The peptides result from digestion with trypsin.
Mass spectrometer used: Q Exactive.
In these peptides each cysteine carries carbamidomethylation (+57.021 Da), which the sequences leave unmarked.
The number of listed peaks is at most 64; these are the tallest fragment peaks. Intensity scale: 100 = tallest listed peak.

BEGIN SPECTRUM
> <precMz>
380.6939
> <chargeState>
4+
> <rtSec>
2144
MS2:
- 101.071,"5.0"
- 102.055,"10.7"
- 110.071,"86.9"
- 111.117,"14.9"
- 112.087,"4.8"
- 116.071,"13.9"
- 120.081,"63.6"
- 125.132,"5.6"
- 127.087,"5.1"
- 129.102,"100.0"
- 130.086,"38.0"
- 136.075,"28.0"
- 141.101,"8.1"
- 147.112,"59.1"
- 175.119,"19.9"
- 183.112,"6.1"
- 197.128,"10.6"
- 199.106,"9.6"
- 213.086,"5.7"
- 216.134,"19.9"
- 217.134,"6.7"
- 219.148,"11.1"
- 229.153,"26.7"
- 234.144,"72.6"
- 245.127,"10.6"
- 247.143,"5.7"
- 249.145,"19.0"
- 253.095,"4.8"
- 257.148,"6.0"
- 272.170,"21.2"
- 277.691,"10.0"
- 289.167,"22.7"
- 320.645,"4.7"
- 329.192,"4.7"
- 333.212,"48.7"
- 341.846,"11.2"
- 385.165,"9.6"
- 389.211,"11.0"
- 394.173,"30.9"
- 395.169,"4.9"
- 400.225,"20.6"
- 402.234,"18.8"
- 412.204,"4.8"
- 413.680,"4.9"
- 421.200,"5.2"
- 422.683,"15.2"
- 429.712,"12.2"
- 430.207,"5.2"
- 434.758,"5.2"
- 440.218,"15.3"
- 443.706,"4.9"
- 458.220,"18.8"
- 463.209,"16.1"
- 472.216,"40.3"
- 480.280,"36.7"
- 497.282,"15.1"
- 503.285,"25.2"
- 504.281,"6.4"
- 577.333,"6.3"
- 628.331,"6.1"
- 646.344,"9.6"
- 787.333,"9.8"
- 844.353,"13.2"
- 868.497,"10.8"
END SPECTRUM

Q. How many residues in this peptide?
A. It contains 14 residues.

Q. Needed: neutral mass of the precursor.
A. By the relation M = (m/z − 1.00728) × 4, M is 1518.746 Da.

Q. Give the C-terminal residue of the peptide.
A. Lysine, symbol K.

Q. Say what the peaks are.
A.
y1 147.112
y2 234.144
y3 333.212
y4 480.280
y5 577.333
y5 2+ 289.167
b7 787.333
b7 2+ 394.173
b8 2+ 443.706
b9 2+ 472.216
y1-H2O 129.102
y1-NH3 130.086
y2-H2O 216.134
b2-NH3 183.112
b6-H2O 2+ 320.645
b7-H2O 2+ 385.165
b9-H2O 2+ 463.209
int PF-CO 217.134
int FV-CO 219.148
int PF 245.127
int FV 247.143
imm E 102.055
imm H 110.071
imm F 120.081

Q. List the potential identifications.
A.
1. AKM[Oxidation]HSSEVGPFVSK | almost certain